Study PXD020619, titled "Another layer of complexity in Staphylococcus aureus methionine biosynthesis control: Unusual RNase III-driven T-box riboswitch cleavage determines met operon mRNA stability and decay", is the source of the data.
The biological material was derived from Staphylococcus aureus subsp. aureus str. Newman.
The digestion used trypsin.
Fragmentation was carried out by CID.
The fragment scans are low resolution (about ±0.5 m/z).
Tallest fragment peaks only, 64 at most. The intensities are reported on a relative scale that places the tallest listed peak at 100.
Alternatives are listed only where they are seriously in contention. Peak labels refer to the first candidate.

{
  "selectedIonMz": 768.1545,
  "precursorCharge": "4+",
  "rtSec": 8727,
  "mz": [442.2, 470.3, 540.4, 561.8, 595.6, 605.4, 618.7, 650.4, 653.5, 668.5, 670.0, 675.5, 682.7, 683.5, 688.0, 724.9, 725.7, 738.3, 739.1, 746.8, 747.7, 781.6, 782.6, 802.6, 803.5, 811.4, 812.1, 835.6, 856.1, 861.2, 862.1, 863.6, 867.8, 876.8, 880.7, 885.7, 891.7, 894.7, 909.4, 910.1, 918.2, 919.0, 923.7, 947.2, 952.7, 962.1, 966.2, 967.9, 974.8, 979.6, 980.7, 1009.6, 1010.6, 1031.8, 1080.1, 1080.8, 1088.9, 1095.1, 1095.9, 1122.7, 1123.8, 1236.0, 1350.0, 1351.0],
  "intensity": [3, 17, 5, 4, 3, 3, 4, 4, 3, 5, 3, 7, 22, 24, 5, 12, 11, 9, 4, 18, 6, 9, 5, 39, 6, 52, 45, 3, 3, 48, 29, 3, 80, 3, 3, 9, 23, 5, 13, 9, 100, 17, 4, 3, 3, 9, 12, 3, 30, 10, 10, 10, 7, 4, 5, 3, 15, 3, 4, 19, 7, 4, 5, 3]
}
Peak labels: 605.4 y5, 811.4 y14++, 861.2 y15++ +V, 918.2 y16++ +N, 974.8 y17++ +L, 1088.9 y19++ +DL, 867.8 y23+++, 470.3 b5, 668.5 b7 +PT, 781.6 b8 +L, 894.7 b9 +L, 1009.6 b10 +D, 1122.7 b11 +L, 1350.0 b13 +LN, 724.9 b14++ +V, 802.6 y14-H2O++, 782.6 b8 13C, 1010.6 b10 13C, 1123.8 b11 13C, 1351.0 b13 13C
Suggested sequence: LGDLAPTLLDLLNVEQPEDMTGESLIK[Label:13C(6)15N(2)]H
How sure: good
Formula: C128[13C]6H221N31[15N]2O46S; Theoretical neutral mass: 3068.5831 Da; Precursor error: +1.9 ppm; Share of listed intensity explained: 56%; Cleavages seen: 10 of 27; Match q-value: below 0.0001; Protein's organism: Staphylococcus aureus; Precursor neutral mass: 3068.589 Da; Order taken from the database: L1-A5, P6-T7, E15-E23, S24-H28